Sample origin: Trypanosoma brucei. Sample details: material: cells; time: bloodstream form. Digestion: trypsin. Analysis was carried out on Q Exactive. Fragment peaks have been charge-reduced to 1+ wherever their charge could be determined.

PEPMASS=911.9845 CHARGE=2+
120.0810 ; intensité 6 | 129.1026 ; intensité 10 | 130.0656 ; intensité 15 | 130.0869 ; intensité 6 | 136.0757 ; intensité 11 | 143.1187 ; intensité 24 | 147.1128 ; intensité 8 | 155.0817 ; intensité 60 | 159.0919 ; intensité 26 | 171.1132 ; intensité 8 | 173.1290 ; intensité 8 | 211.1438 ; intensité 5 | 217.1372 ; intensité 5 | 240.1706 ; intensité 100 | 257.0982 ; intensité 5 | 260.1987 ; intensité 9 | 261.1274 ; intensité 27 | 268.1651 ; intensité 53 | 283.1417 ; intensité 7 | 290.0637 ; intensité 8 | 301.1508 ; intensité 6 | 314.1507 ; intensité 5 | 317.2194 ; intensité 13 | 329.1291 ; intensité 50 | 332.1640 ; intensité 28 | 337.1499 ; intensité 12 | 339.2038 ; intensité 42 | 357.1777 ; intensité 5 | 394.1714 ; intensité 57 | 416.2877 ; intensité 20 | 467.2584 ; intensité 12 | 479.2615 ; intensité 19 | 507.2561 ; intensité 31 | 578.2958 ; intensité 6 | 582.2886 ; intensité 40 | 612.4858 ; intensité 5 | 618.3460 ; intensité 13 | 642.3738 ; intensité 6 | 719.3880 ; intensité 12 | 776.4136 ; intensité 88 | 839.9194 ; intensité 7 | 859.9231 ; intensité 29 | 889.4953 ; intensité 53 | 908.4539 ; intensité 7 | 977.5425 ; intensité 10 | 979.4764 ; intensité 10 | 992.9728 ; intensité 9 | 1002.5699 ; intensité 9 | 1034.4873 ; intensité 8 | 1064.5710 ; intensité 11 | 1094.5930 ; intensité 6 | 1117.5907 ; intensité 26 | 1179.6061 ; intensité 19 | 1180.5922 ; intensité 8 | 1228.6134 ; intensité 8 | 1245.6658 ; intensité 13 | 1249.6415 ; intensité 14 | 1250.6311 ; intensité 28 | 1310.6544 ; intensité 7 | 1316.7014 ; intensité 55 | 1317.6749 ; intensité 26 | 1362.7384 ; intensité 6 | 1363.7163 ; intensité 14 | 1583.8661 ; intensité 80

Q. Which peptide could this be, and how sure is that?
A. [-17.0265]-QQPGIAQDLLGTSDVGLK
P(correct): 99%

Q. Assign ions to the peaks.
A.
129.10: y1-H2O
130.09: y1-NH3
147.11: y1
260.20: y2
268.17: int PGI
283.14: int QPG
317.22: y3
337.15: b3
339.20: int PGIA
357.18: int QDL
394.17: b4
416.29: y4
467.26: int PGIAQ
479.26: a5
507.26: b5
578.30: b6
582.29: int PGIAQD
618.35: y6
719.39: y7
776.41: y8
889.50: y9
1002.57: y10
1117.59: y11
1245.67: y12
1316.70: y13
1583.87: y16

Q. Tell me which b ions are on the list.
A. b3, b4, b5 and b6.